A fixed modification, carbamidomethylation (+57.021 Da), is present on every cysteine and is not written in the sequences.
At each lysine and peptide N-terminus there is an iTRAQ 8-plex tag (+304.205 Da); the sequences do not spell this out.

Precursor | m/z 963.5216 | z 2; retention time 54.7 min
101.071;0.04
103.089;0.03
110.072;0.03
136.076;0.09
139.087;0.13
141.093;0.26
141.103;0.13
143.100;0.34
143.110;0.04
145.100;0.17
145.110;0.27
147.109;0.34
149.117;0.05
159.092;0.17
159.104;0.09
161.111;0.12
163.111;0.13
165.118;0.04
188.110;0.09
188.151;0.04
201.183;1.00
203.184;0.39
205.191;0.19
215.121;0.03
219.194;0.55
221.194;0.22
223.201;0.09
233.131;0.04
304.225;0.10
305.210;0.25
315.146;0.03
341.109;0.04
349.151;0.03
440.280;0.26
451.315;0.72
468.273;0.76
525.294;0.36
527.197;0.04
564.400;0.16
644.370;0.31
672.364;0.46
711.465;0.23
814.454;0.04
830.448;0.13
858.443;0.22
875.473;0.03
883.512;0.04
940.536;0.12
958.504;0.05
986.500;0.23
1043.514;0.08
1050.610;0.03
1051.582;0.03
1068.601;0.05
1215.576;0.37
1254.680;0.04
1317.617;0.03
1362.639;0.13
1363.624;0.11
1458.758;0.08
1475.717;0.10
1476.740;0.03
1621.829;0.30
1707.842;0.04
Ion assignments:
m/z 468.273: b1
m/z 451.315: y1
m/z 672.364: b3
m/z 1215.576: b8
m/z 525.294: b2
m/z 644.370: a3
m/z 440.280: a1
m/z 305.210: tag ion
m/z 986.500: b5
m/z 711.465: y3
m/z 858.443: b4
m/z 159.092: W immonium
m/z 564.400: y2
m/z 1362.639: b9
m/z 830.448: a4
m/z 940.536: y6
m/z 1475.717: b10
m/z 136.076: Y immonium
m/z 1458.758: y10
m/z 1043.514: b6
m/z 958.504: a5
m/z 1068.601: y7
m/z 883.512: y5
m/z 1254.680: y8
m/z 101.071: Q immonium
m/z 1051.582: y7-NH3
m/z 315.146: int. WQ
Proposed peptides:
#1 YGFWQGGDFIK (prob. 0.99)
Mods: only the fixed ones
Calculated monoisotopic mass: 1925.0297 Da
Error: -0.5 ppm
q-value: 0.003
Precursor neutral mass: 1925.029 Da
Specificity: one end was not made by the enzyme
Residues the ladder does not order: G7-D8

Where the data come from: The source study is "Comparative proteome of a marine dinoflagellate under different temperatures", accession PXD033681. Biological source: Prorocentrum donghaiense. Conditions of this sample: material: cells; medium: K medium in filtered seawater (30 psu); itraq mix: 19, 22, 25 and 28 °C, two biological replicates each. Digestion enzyme: trypsin. Fragmentation was carried out by HCD, with Q Exactive as the instrument.